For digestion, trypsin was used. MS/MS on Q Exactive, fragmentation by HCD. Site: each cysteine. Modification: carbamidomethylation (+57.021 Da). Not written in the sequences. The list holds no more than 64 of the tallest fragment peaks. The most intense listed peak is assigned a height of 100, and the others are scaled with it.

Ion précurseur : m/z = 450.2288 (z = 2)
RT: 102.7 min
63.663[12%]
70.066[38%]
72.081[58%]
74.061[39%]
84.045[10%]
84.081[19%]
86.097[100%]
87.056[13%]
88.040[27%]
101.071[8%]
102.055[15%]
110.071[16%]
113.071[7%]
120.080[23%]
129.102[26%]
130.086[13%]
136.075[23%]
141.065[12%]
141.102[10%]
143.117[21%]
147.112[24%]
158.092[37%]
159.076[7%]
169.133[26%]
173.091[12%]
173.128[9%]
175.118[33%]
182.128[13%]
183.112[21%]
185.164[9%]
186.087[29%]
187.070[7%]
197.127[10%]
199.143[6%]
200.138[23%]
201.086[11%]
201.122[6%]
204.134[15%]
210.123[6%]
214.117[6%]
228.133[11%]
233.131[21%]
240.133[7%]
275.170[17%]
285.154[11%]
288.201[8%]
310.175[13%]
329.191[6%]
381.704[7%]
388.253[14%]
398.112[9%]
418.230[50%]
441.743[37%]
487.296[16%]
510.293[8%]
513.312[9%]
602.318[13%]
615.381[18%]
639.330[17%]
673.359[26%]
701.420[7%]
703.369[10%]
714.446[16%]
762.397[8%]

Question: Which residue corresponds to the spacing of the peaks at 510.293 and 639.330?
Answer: The difference is 129.037, which corresponds to glutamate (E), residue mass 129.043.

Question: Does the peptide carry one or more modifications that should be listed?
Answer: Yes, it bears oxidation on M1.

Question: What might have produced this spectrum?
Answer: M[Oxidation]LESLYK (very high, 98%)

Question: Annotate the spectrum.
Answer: {"imm. E-H2O": 84.045, "imm. K-NH3": 84.081, "imm. L/I": 86.097, "imm. E": 102.055, "y1-H2O": 129.102, "y1-NH3": 130.086, "imm. Y": 136.075, "y1": 147.112, "b2-CH4SO": 197.127, "a2": 233.131, "y2": 310.175, "precursor-CH4SO²⁺": 418.230, "y4": 510.293, "y5": 639.330}

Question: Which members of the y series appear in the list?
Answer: y1, y2, y4 and y5.

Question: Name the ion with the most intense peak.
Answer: At m/z 86.097: imm. L/I, corresponding to the immonium ion of leucine or isoleucine.

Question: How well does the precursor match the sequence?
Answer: Using the theoretical m/z of 450.2308, one obtains an error of -4.4 ppm.